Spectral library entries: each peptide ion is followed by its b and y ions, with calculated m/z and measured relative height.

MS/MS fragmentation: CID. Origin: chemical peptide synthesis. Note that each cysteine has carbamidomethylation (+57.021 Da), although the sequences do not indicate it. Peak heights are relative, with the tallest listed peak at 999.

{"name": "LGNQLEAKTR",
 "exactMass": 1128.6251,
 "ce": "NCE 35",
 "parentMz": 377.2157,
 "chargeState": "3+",
 "mzs": [171.113, 238.153, 276.167, 285.156, 302.674, 359.216, 413.214, 423.246, 475.299, 480.267, 508.778, 604.341],
 "intensities": [50, 90, 30, 10, 10, 40, 10, 30, 20, 290, 999, 10],
 "annotation": ["b_2+", "y_4++", "y_2+", "b_3+", "y_5++", "y_6++", "b_4+", "y_7++", "y_4+", "y_8++", "y_9++", "y_5+"]}

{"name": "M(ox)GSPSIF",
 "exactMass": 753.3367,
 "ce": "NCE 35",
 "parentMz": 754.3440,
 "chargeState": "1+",
 "mzs": [279.170, 292.096, 366.202, 463.255, 476.181, 550.287, 589.265, 607.309],
 "intensities": [41, 51, 21, 999, 103, 93, 989, 21],
 "annotation": ["y_2+", "b_3+", "y_3+", "y_4+", "b_5+", "y_5+", "b_6+", "y_6+"]}

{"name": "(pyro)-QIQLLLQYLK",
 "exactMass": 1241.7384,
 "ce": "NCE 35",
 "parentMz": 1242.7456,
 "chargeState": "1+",
 "mzs": [353.182, 423.260, 466.266, 551.319, 579.350, 664.403, 692.434, 777.487, 820.493, 890.571, 983.556, 1018.630],
 "intensities": [260, 40, 679, 130, 999, 150, 470, 110, 40, 50, 849, 170],
 "annotation": ["b_3+", "y_3+", "b_4+", "y_4+", "b_5+", "y_5+", "b_6+", "y_6+", "b_7+", "y_7+", "b_8+", "y_8+"]}

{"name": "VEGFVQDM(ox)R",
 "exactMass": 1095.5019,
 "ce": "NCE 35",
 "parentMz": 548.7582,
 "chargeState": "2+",
 "mzs": [175.119, 229.118, 286.140, 322.154, 332.658, 406.192, 433.208, 434.703, 437.181, 499.224, 532.277, 565.240, 660.335, 664.308, 775.362, 811.377, 868.398, 922.398, 997.441],
 "intensities": [20, 290, 80, 230, 40, 60, 190, 220, 190, 180, 200, 450, 80, 519, 180, 100, 999, 20, 20],
 "annotation": ["y_1+", "b_2+", "b_3+", "y_2+", "y_5++", "y_6++", "b_4+", "y_7++", "y_3+", "y_8++", "b_5+", "y_4+", "b_6+", "y_5+", "b_7+", "y_6+", "y_7+", "b_8+", "y_8+"]}

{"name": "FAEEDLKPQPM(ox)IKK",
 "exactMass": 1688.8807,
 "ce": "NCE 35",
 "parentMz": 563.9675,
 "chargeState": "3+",
 "mzs": [219.113, 348.155, 429.249, 477.198, 493.297, 549.839, 592.225, 607.352, 632.380, 671.874, 705.309, 708.347, 736.395, 772.395, 833.404, 857.491],
 "intensities": [110, 30, 50, 30, 40, 110, 30, 110, 40, 270, 20, 20, 999, 240, 10, 50],
 "annotation": ["b_2+", "b_3+", "y_7++", "b_4+", "y_8++", "y_9++", "b_5+", "y_10++", "y_5+", "y_11++", "b_6+", "b_12++", "y_12++", "b_13++", "b_7+", "y_7+"]}

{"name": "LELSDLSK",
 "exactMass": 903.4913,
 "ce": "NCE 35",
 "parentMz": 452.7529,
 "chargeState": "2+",
 "mzs": [234.145, 243.134, 347.229, 356.218, 443.250, 462.256, 549.288, 558.277, 662.372, 758.393, 791.415],
 "intensities": [10, 450, 30, 60, 150, 20, 160, 20, 999, 30, 70],
 "annotation": ["y_2+", "b_2+", "y_3+", "b_3+", "b_4+", "y_4+", "y_5+", "b_5+", "y_6+", "b_7+", "y_7+"]}

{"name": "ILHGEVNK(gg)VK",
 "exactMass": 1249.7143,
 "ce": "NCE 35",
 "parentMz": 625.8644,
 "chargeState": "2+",
 "mzs": [364.234, 421.256, 488.319, 503.277, 512.780, 550.298, 552.812, 569.322, 602.362, 649.367, 701.430, 763.410, 830.473, 887.495, 1005.548, 1024.553, 1104.616],
 "intensities": [90, 10, 10, 30, 999, 30, 20, 100, 40, 20, 50, 10, 50, 270, 10, 40, 30],
 "annotation": ["b_3+", "b_4+", "y_3+", "b_8++", "y_8++", "b_5+", "b_9++", "y_9++", "y_4+", "b_6+", "y_5+", "b_7+", "y_6+", "y_7+", "b_8+", "y_8+", "b_9+"]}

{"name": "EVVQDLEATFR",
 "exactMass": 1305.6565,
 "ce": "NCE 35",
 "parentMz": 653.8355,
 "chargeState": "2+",
 "mzs": [229.118, 312.161, 322.187, 328.187, 423.235, 456.245, 490.246, 494.272, 539.780, 571.272, 589.314, 623.315, 684.356, 736.399, 813.399, 851.426, 884.436, 979.484, 985.484, 1078.553, 1132.552],
 "intensities": [150, 10, 519, 120, 529, 90, 380, 999, 989, 100, 20, 949, 120, 410, 180, 949, 100, 559, 120, 300, 20],
 "annotation": ["b_2+", "y_5++", "y_2+", "b_3+", "y_3+", "b_4+", "y_8++", "y_4+", "y_9++", "b_5+", "y_10++", "y_5+", "b_6+", "y_6+", "b_7+", "y_7+", "b_8+", "y_8+", "b_9+", "y_9+", "b_10+"]}

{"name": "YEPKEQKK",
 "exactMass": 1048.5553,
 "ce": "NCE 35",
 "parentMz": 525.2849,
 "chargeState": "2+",
 "mzs": [293.113, 379.232, 403.266, 443.753, 452.232, 518.261, 532.309, 647.304, 660.404, 757.457, 775.362, 886.499, 903.457],
 "intensities": [320, 999, 40, 30, 40, 10, 30, 50, 30, 899, 30, 10, 130],
 "annotation": ["b_2+", "y_6++", "y_3+", "y_7++", "b_7++", "b_4+", "y_4+", "b_5+", "y_5+", "y_6+", "b_6+", "y_7+", "b_7+"]}

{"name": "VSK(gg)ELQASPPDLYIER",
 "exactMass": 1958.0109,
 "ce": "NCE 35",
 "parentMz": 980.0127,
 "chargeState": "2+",
 "mzs": [304.162, 417.246, 429.246, 558.288, 580.309, 580.801, 671.372, 693.393, 765.894, 771.894, 799.431, 808.420, 828.436, 870.468, 886.963, 905.473, 930.479, 957.500, 1002.525, 1054.553, 1089.557, 1160.595, 1266.632, 1288.653, 1379.717, 1401.737, 1530.780, 1542.780, 1655.864, 1784.906],
 "intensities": [10, 40, 20, 30, 80, 20, 80, 140, 10, 50, 130, 30, 20, 240, 40, 70, 30, 490, 999, 20, 490, 270, 40, 140, 40, 80, 30, 30, 20, 20],
 "annotation": ["y_2+", "y_3+", "b_3+", "b_4+", "y_4+", "y_10++", "b_5+", "y_5+", "y_13++", "b_13++", "b_6+", "y_6+", "b_14++", "b_7+", "y_14++", "y_7+", "y_15++", "b_8+", "y_8+", "b_9+", "y_9+", "y_10+", "b_11+", "y_11+", "b_12+", "y_12+", "y_13+", "b_13+", "b_14+", "b_15+"]}